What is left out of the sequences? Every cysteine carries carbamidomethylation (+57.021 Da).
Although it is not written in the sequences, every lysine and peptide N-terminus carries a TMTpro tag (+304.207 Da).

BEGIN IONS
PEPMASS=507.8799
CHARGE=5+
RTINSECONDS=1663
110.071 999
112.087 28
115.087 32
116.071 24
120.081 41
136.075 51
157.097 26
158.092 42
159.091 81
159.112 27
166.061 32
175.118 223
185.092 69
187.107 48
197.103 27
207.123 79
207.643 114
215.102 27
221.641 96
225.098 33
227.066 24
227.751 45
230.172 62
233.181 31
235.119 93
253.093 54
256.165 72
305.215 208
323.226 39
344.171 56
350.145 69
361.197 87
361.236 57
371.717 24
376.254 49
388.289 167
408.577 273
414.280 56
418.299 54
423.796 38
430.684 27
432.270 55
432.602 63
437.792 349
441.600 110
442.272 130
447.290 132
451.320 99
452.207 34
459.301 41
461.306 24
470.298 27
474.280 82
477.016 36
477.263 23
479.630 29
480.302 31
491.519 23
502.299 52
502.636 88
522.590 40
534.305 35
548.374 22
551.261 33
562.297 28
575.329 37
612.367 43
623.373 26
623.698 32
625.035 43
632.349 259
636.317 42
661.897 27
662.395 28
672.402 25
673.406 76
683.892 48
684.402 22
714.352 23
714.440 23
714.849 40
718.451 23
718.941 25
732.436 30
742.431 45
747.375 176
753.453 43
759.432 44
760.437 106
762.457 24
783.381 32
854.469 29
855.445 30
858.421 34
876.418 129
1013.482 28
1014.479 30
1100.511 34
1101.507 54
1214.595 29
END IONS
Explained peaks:
y_1 +R	175.12
y_2 +W	361.20
y_3 +L	474.28
y_4 +T	575.33
y_5 +G	632.35
y_6 +D	747.38
y_7 +E	876.42
y_8 +H	1013.48
y_9 +S	1100.51
y_12(2+) +DVI	714.35
b_1 +H	442.27
b_1(2+)	221.64
b_2(2+) +K	437.79
b_5(2+) +PHD	612.37
b_5(3+)	408.58
b_6(2+) +V	661.90
b_6(3+)	441.60
y_1-NH3	158.09
y_2-NH3	344.17
y_7-H2O	858.42
b_8-NH3(2+)	753.45
a_1	414.28
int DV-CO	187.11
int SH-CO	197.10
int PH-CO	207.12
int DV	215.10
int SH	225.10
int PH	235.12
int HD	253.09
int PHD	350.15
int PHDVI	562.30
H immonium	110.07
R-NH3 immonium	112.09
W immonium	159.09
intact tag	305.22
b_6(2+) iso1	662.40
y_12(2+) iso1	714.85
y_8 iso1	1014.48
Best candidate: HKPHDVISHEDGTLWR
Match confidence: confident, 99%
Theoretical neutral mass: 2534.3639 Da; Precursor mass error: -0.3 ppm; Backbone bonds with an ion: 14 of 15; Source protein: Nucleoporin NUP188 (NUP188, Q5SRE5); Position in protein: 480-495; Organism: Homo sapiens; Measured neutral mass: 2534.363 Da

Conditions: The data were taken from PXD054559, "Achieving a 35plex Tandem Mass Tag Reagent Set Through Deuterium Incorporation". This sample is of Homo sapiens origin. The sample: material: cells. The peptides come from proteins digested with trypsin. Fragmented using HCD.